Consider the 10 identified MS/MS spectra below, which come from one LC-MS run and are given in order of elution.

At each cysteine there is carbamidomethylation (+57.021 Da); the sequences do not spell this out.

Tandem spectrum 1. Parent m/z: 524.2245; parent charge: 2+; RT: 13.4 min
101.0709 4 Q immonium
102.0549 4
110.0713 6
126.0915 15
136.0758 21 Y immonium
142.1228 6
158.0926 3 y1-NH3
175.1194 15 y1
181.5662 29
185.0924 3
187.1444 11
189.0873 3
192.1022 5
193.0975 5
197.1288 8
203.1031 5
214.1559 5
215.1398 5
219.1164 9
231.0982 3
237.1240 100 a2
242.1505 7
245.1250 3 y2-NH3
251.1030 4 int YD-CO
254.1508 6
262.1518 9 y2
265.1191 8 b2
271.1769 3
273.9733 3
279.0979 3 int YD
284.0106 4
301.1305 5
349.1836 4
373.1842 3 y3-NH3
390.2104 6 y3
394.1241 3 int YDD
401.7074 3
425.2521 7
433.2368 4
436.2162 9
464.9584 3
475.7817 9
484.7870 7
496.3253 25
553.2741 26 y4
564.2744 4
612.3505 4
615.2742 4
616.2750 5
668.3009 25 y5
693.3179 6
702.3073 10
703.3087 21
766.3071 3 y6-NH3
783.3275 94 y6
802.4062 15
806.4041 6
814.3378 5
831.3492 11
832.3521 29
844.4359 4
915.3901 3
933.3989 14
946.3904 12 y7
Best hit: TYDDYQSR
How sure: 0.99
Not ruled out: nothing close

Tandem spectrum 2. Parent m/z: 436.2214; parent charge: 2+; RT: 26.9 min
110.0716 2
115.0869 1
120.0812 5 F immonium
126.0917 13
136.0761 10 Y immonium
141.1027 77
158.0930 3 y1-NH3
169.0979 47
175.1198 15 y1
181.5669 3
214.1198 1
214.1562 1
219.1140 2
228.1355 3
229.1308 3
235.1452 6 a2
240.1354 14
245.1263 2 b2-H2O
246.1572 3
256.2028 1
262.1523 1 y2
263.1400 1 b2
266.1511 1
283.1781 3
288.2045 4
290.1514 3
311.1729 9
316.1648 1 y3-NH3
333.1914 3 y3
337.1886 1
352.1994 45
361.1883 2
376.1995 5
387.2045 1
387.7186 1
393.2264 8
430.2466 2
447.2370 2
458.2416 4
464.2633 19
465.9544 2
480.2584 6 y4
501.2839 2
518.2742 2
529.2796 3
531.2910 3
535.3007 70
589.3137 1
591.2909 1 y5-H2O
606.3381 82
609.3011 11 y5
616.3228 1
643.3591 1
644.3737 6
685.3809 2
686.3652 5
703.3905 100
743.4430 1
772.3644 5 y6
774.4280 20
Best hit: VYEFASR
How sure: 0.90
Not ruled out: nothing close

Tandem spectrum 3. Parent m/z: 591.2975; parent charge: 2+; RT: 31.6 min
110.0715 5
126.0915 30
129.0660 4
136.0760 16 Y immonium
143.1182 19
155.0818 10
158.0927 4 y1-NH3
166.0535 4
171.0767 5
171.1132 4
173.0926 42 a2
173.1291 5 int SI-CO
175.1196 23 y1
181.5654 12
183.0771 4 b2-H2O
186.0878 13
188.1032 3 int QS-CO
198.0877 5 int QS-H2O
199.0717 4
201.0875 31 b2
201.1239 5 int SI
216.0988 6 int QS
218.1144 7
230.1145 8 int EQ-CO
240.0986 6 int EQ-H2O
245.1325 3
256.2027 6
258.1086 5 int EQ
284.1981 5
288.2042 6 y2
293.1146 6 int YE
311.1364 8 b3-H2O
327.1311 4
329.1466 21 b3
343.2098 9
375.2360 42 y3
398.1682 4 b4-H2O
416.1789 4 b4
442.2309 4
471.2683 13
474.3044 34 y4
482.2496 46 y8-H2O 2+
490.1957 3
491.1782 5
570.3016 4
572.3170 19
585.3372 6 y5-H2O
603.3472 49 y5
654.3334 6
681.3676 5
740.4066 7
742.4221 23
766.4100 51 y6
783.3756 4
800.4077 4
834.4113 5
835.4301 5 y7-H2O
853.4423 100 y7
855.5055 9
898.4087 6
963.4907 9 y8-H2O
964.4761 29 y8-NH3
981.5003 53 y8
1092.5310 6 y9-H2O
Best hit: AEQSYEVSIR
How sure: 0.99
Not ruled out: nothing close

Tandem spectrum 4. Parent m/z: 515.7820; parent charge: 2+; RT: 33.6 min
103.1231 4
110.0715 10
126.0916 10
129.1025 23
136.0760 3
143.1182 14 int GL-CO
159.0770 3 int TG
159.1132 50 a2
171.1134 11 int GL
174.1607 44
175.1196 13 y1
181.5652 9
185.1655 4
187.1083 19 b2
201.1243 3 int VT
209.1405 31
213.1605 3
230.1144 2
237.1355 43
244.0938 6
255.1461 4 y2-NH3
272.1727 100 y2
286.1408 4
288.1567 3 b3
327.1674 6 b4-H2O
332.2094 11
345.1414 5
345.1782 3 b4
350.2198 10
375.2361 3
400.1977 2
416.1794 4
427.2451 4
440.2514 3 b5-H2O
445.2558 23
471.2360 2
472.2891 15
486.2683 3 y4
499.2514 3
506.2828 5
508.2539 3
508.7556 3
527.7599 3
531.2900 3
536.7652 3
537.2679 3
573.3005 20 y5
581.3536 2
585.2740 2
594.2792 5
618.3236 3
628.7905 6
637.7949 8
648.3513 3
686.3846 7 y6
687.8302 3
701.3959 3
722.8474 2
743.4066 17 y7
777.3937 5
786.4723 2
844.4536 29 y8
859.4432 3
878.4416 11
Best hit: SVTGLSVDPR
How sure: 0.99
Not ruled out: nothing close

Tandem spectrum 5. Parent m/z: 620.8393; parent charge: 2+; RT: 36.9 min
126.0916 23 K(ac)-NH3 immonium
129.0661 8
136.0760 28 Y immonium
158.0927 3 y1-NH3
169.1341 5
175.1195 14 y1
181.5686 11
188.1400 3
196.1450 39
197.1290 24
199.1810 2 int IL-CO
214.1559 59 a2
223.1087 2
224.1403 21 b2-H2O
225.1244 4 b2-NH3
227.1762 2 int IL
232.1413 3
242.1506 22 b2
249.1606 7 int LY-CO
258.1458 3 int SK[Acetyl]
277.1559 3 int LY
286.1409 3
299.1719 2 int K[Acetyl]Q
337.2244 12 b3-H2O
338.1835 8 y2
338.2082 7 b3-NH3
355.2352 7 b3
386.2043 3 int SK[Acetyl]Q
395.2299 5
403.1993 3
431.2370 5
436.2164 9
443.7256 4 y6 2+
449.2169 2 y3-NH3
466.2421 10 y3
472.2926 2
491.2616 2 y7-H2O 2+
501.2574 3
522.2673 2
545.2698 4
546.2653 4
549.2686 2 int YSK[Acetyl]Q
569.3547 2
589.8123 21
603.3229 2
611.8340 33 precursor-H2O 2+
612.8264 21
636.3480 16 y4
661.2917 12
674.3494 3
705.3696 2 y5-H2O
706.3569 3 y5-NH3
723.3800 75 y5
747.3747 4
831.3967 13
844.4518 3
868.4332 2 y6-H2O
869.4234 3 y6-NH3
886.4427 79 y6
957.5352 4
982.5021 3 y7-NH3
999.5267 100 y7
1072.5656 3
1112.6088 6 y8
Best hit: QILYSK[Acetyl]QYR
How sure: 0.99
Not ruled out: nothing close

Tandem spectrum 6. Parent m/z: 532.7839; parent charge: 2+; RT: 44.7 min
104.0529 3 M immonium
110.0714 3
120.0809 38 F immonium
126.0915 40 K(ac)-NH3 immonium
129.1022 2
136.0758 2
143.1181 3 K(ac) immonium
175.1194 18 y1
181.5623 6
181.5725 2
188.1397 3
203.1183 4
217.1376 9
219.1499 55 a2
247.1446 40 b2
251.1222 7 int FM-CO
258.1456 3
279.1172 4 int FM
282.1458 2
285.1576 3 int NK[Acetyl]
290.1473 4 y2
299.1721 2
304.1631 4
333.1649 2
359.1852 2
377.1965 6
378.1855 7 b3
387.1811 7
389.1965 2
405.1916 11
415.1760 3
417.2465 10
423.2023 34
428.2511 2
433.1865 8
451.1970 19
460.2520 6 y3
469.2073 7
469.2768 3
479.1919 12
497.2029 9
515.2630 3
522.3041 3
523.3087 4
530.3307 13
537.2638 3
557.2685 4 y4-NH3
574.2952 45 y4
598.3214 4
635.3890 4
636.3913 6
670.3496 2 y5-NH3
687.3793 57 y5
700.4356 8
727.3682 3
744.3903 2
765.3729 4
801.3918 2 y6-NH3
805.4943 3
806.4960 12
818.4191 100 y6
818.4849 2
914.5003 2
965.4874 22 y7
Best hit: VFMINK[Acetyl]DR
How sure: 0.99
Not ruled out: nothing close

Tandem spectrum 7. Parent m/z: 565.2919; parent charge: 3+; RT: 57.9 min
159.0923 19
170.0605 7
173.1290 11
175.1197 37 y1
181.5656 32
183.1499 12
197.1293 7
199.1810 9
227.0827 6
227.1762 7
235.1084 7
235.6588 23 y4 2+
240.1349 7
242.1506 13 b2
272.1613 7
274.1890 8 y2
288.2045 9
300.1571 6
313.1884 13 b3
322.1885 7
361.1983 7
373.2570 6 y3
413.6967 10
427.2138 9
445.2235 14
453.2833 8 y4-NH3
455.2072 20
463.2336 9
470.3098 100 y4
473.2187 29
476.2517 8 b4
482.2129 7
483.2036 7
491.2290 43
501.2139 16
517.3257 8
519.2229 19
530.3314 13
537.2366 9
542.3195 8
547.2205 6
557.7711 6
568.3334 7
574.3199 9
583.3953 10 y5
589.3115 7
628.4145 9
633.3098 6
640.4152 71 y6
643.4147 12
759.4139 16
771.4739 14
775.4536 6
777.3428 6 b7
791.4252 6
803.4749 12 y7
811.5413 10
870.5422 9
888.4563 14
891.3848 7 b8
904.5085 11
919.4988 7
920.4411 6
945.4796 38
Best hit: IQAYADDNYGLPVVR
How sure: 0.99
Not ruled out: nothing close

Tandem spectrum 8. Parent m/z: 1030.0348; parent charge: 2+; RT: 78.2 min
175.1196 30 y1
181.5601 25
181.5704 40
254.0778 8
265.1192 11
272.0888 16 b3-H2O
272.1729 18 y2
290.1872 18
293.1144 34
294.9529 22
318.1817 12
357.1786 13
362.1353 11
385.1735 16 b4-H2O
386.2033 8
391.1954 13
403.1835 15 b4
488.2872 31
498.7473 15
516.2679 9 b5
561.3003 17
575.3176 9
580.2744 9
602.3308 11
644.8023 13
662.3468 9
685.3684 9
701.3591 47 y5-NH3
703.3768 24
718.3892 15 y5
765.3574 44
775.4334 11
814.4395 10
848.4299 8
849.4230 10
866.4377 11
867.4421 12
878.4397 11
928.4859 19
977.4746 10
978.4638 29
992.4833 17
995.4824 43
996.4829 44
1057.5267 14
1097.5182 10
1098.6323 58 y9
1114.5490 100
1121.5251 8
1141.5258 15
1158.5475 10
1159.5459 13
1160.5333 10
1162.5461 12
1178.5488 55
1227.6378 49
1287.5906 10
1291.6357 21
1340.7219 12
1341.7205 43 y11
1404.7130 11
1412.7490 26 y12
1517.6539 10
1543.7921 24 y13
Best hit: DSSIIMANEPVAIK[Acetyl]FEPR
How sure: 0.90
Not ruled out: nothing close

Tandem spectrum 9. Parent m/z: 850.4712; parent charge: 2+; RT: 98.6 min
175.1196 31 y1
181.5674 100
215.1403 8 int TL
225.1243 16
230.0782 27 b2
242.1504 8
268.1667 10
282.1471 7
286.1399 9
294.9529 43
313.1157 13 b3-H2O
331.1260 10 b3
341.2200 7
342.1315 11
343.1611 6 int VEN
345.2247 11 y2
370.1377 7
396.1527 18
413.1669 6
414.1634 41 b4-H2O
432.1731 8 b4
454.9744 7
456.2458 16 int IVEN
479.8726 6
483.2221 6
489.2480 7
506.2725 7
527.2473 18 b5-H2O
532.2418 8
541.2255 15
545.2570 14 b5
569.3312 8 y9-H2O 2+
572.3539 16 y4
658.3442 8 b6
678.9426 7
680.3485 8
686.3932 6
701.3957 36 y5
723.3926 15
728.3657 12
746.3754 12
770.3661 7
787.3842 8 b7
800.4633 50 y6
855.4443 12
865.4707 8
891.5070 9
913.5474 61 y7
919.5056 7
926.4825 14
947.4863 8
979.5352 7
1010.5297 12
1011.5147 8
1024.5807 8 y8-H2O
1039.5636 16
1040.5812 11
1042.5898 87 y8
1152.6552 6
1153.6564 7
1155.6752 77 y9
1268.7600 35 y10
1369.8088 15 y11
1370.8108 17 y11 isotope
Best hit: NDTTLLEIVENLK[Acetyl]R
How sure: 0.99
Not ruled out: nothing close

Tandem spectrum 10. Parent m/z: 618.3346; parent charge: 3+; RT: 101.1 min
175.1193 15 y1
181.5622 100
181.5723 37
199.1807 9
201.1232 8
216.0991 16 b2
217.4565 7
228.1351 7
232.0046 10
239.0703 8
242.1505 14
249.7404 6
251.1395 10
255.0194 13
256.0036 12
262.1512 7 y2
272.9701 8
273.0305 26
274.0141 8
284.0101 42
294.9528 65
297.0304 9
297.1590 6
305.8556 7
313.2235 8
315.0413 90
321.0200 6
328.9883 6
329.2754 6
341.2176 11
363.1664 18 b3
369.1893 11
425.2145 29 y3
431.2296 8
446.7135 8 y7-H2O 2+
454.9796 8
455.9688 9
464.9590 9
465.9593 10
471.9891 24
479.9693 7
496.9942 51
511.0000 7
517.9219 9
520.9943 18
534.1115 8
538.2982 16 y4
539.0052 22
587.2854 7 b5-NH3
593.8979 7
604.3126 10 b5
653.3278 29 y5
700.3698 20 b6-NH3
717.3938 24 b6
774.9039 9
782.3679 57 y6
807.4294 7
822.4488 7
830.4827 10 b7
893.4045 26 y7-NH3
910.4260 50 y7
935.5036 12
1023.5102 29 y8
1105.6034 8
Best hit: TNFLQLLLQEDIYSR
How sure: 0.99
Not ruled out: nothing close

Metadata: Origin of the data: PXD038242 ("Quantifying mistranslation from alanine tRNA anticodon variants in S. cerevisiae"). The sample derives from Saccharomyces cerevisiae. Bead-beating lysis, reduction/alkylation, LysC digestion (or Sulfo-NHS acetylation plus trypsin for Lys variants), C18 stage-tip desalting; C18 nanoLC 95-min gradient, Orbitrap Eclipse data-dependent HCD MS/MS. Experimental condition: material: cells; medium: medium lacking leucine and uracil. For digestion, trypsin was used. Mass spectrometer Orbitrap Eclipse, fragmentation HCD.